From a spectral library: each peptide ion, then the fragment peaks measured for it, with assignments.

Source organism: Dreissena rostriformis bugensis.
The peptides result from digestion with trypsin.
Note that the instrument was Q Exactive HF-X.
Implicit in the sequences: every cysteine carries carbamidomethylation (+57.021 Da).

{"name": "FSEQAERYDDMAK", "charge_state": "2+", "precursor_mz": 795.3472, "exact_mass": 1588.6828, "data": [[101.07,7,"imm(Q)"],[104.05,12,"imm(M)"],[120.08,42,"imm(F)"],[129.10,53,"y1-H2O"],[130.09,39,"y1-NH3"],[147.11,71,"y1"],[200.14,12,"y2-H2O"],[207.11,20,"a2"],[217.10,10,"b2-H2O"],[218.15,59,"y2"],[235.11,13,"b2"],[291.16,9],[346.14,11,"b3-H2O"],[349.19,48,"y3"],[381.17,7],[464.22,28,"y4"],[613.77,11,"y10++"],[621.25,15,"b10++"],[648.77,7],[678.29,10,"y11++"],[679.27,7],[721.81,18,"y12++"],[750.29,8],[786.34,11,"prec-H2O++"],[878.36,9],[898.40,8,"y7"],[1007.40,8],[1027.44,10],[1094.43,10],[1098.48,19,"y9"],[1099.47,9],[1126.48,27,"b9"],[1209.49,10],[1226.51,7],[1241.51,100,"b10"],[1355.55,7],[1372.54,29,"b11"],[1415.59,21,"a12"],[1443.59,31,"b12"],[1461.56,7]]}
Assignment confidence: very high, 99%